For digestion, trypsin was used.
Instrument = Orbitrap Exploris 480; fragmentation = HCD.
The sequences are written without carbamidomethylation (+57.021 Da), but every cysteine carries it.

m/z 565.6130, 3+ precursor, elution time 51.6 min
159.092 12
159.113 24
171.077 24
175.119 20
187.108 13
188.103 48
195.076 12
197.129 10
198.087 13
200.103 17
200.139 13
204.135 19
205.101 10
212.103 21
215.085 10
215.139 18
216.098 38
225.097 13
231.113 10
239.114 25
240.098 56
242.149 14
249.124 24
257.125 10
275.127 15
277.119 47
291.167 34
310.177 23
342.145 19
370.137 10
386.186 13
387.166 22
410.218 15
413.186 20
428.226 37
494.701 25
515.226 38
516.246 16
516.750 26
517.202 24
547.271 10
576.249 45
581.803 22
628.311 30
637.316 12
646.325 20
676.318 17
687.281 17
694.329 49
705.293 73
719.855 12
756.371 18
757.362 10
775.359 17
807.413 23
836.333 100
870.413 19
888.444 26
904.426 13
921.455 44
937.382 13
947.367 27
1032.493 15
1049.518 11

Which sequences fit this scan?
QQFELQNIEHHSGK
Posterior probability: 99%

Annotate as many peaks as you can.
{"y2": 204.14, "y3": 291.17, "y4": 428.23, "y6": 694.33, "y7": 807.41, "y8": 921.46, "y9": 1049.52, "y10²⁺": 581.80, "y12²⁺": 719.86, "b2": 257.13, "b5": 646.33, "y2-NH3": 187.11, "y4-H2O": 410.22, "y5-H2O": 547.27, "y6-H2O": 676.32, "y8-NH3": 904.43, "y9-NH3": 1032.49, "y9-NH3²⁺": 516.75, "y11-H2O²⁺": 637.32, "b2-H2O": 239.11, "b2-NH3": 240.10, "b3-H2O": 386.19, "b3-NH3": 387.17, "b4-H2O": 515.23, "b5-H2O": 628.31, "b6-H2O": 756.37, "b7-H2O": 870.41, "internal HS": 225.10, "internal LQ": 242.15, "internal FE-CO": 249.12, "internal HH": 275.13, "internal FE": 277.12}

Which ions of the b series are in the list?
b2 and b5.

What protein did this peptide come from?
Uncharacterized protein (A0A8R2R7P3), residues 122 to 135.